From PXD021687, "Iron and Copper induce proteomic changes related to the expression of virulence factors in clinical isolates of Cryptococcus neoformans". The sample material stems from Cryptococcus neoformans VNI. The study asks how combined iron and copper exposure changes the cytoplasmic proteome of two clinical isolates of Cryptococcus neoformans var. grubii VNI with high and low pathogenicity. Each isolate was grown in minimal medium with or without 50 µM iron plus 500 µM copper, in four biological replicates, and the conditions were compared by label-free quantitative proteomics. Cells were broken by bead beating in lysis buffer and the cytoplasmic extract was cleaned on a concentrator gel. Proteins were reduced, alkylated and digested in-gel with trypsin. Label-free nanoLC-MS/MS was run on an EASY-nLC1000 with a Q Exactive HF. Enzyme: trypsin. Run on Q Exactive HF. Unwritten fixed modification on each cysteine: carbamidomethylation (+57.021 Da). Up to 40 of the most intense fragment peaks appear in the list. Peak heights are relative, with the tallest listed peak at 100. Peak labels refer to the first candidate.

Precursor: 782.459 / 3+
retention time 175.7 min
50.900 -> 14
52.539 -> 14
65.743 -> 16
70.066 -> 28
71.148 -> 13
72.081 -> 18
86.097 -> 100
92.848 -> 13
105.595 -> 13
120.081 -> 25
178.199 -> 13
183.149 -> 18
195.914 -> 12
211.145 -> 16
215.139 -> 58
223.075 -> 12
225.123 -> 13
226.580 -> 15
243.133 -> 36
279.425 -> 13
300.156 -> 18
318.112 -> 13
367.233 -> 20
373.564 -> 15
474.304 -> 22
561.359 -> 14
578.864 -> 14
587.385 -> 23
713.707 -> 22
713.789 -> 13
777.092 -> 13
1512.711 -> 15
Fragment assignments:
y4	474.304
y5 +L	587.385
b2 +EL	243.133
b3 +G	300.156
b2-H2O	225.123
a2	215.139
int(PI-CO)	183.149
int(PI)	211.145
imm P	70.066
imm V	72.081
imm L/I	86.097
imm F	120.081
Best hit: ELGITTRPVLFGPITYLSLVR, 60%
Observed mass: 2344.355 Da